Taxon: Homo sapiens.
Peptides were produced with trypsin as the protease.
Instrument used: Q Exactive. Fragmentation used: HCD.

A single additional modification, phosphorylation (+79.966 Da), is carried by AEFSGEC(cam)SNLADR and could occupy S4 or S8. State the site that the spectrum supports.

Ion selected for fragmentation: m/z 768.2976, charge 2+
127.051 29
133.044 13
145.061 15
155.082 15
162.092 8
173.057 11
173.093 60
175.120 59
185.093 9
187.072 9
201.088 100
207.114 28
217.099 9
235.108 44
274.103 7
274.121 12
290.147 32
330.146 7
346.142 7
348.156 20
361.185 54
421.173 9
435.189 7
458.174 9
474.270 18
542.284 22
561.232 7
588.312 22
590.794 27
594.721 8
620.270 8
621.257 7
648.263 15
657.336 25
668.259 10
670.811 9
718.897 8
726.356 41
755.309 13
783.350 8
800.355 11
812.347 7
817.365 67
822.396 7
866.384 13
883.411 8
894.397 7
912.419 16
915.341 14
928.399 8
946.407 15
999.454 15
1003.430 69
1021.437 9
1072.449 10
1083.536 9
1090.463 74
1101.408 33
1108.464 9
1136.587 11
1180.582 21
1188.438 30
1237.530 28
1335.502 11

Site: S8. Peptide: AEFSGEC(cam)S(ph)NLADR. The fragment evidence, y6 at 755.309, y7 at 915.341 and y9 at 1101.408, agrees with S8 but not with S4.

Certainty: 99%
Explained peaks:
175.120  y1
290.147  y2
361.185  y3
474.270  y4
588.312  y5
755.309  y6
915.341  y7
458.174  y7(2+)
1101.408  y9
1188.438  y10
594.721  y10(2+)
1335.502  y11
668.259  y11(2+)
201.088  b2
348.156  b3
435.189  b4
621.257  b6
657.336  y6-H3PO4
817.365  y7-H3PO4
946.407  y8-H3PO4
1003.430  y9-H3PO4
1090.463  y10-H3PO4
1237.530  y11-H3PO4
330.146  b3-H2O
173.093  a2
127.051  int. SG-H2O
145.061  int. SG
187.072  int. GE
207.114  int. FS-CO
217.099  int. FS-H2O
235.108  int. FS
274.103  int. SGE
421.173  int. EFSG
133.044  imm(C(cam))